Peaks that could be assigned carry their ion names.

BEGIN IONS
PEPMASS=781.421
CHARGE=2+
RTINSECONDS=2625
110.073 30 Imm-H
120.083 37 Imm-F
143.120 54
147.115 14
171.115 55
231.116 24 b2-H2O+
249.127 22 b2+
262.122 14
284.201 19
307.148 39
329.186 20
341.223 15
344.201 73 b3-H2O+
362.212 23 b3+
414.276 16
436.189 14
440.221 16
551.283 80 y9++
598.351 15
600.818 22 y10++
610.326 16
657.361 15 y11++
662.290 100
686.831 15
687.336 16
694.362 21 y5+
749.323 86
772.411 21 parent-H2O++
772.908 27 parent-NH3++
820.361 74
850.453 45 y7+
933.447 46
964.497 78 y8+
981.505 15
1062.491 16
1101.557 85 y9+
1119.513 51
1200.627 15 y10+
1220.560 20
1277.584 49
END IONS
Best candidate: FTLVHNGVIENYR 99%
Modifications: none
Elemental formula: C71H108N20O20
Theoretical neutral mass: 1560.8049 Da
Backbone bonds with an ion: 6 of 12
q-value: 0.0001
Taxon: Carnobacterium maltaromaticum
Precursor neutral mass: 1560.827 Da

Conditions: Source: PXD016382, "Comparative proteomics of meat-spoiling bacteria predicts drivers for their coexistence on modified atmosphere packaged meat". The sample: material: bacterial cells; medium: meat simulation medium; time: exponential growth phase. For digestion, trypsin was used. Spectra were recorded on Q Exactive HF-X using HCD fragmentation.